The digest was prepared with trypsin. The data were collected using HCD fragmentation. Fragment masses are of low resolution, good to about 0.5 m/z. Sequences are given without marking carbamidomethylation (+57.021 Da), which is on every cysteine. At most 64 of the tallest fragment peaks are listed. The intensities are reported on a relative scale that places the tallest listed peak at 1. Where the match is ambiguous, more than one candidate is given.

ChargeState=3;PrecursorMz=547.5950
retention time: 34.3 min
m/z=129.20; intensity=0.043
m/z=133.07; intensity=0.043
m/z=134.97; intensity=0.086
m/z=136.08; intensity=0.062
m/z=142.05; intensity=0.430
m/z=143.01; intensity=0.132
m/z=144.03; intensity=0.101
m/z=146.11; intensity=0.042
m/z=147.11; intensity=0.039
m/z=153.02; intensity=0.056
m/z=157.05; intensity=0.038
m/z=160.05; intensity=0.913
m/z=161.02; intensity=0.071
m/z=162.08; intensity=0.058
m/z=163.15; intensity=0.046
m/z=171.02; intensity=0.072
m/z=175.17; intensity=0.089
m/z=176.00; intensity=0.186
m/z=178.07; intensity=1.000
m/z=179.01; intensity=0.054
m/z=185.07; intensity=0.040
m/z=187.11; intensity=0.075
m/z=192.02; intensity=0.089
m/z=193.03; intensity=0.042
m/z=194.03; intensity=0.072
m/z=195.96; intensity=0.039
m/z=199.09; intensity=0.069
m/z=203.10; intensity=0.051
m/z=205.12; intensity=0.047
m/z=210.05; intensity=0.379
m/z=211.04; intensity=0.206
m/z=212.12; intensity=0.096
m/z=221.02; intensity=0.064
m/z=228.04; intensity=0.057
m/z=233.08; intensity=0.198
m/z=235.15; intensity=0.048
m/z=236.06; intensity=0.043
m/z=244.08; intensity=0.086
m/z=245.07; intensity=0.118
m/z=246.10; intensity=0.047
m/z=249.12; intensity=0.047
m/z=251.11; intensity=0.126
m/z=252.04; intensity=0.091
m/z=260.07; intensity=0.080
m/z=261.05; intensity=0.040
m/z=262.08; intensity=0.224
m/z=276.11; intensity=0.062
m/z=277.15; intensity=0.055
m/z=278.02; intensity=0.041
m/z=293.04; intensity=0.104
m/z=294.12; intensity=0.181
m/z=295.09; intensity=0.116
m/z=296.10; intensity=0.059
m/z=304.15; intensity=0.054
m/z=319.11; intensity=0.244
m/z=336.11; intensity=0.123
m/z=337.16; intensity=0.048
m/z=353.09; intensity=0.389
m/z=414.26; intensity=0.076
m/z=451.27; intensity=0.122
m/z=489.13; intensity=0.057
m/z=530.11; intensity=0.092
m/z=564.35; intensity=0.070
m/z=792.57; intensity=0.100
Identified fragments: nothing assigned
Proposed sequence: no confident match
Precursor neutral mass: 1639.763 Da